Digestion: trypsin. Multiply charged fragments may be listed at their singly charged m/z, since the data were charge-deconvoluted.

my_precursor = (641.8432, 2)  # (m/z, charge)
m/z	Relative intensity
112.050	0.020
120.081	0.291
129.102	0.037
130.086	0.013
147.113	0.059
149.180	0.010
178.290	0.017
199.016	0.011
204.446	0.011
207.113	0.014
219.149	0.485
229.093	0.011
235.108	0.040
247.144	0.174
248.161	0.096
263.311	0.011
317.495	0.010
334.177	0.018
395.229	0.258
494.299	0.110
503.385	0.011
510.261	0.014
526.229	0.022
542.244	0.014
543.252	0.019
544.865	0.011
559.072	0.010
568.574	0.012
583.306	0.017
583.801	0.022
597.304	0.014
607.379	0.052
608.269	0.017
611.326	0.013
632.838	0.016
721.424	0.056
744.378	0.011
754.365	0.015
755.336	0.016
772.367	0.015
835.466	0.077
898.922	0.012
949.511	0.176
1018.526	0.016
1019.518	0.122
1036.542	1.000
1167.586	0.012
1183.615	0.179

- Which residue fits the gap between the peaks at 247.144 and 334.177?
  Delta = 87.033; match: serine (S) (residue mass 87.032).

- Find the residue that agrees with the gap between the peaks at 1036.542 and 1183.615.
  The gap equals 147.073 and corresponds to phenylalanine (F), which has a residue mass of 147.068.

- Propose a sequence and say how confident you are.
  VFSNNKEVFAK (prob. 99%)

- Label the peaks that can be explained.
  - 1036.542: y9
- 219.149: a2
- 120.081: imm F
- 1183.615: y10
- 949.511: y8
- 247.144: b2
- 1019.518: y9-17
- 835.466: y7
- 147.113: y1
- 721.424: y6
- 235.108: internal FS
- 129.102: y1-18
- 583.801: y10-17^2
- 334.177: b3
- 583.306: y10-18^2
- 1018.526: y9-18
- 632.838: p-18^2
- 510.261: y9-17^2
- 207.113: internal FS-28
- 130.086: y1-17
- 229.093: internal NN

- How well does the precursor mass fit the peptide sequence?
  The m/z calculates to 641.8431, so the error is +0.1 ppm.

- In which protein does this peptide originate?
  Uncharacterized protein (A0A913YNZ0), residues 973 to 983 (shared; other genes: 1).

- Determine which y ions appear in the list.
  y1, y6, y7, y8, y9 and y10.

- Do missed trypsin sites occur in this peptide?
  The sequence shows 1: after K6.